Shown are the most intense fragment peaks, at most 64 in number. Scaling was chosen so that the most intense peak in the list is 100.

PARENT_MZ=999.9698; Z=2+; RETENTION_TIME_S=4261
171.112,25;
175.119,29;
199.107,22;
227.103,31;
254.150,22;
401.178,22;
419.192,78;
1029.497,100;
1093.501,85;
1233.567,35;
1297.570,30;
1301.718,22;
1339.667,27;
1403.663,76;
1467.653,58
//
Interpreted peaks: 175.119 [y1 +R], 1093.501 [y9], 1297.570 [y11 +GM[+15.9949]], 1467.653 [y13 +GL], 199.107 [b2 +TP], 419.192 [b4 +YG], 1233.567 [b12], 1029.497 [y9-CH4SO], 1403.663 [y13-CH4SO], 401.178 [b4-H2O], 171.112 [a2], 227.103 [internal-PE]
Peptide: TPYGIGLGM[+15.9949]PETM[+15.9949]EMALR (prob. 45%); or TPYGIGLGM[+15.9949]PETMEM[+15.9949]ALR (prob. 40%)
The fragments leave the site open.

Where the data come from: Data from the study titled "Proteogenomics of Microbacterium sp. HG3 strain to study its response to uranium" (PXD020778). organism=Microbacterium sp. Conditions of this sample: strain: HG3. Digestion protease: trypsin. For these measurements the instrument was Q Exactive HF.